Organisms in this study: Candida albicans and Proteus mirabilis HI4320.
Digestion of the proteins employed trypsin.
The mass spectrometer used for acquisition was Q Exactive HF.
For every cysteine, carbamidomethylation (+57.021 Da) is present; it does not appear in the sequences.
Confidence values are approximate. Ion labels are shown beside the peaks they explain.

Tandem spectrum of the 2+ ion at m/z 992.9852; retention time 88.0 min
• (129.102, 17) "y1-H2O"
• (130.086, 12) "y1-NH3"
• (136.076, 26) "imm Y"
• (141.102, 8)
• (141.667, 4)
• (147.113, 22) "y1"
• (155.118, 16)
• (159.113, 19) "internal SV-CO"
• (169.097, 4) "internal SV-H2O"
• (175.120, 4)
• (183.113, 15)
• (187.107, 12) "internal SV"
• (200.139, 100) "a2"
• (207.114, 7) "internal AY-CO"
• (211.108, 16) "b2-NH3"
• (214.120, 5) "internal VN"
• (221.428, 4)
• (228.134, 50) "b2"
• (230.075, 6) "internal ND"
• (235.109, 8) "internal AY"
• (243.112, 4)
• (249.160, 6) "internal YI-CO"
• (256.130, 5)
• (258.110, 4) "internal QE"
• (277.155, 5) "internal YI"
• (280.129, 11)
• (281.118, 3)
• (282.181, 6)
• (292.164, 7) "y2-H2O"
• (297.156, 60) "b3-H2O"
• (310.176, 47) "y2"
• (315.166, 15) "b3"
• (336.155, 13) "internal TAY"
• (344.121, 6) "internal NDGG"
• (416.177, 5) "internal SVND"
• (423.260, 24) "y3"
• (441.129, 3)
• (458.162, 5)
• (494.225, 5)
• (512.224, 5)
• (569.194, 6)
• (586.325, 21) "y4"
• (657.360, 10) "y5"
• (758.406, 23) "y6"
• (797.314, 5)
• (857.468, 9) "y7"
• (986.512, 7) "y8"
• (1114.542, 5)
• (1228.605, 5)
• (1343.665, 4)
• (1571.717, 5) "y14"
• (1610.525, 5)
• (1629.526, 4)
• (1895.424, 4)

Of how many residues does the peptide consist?
Peptide length = 18 residues.

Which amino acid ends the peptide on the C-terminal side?
Lysine, i.e. K.

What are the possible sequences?
NISVNDGGNQEVTAYIYK
Assignment confidence: 0.99
Runners-up: none found

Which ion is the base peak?
The ion observed at m/z 200.139 is a2. It represents the first 2 residues (NI), charge 1+, minus CO.

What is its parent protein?
Exported protein (PMI1199, B4ETS9, Proteus mirabilis), residues 158 to 175.

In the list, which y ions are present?
y1, y2, y3, y4, y5, y6, y7, y8 and y14.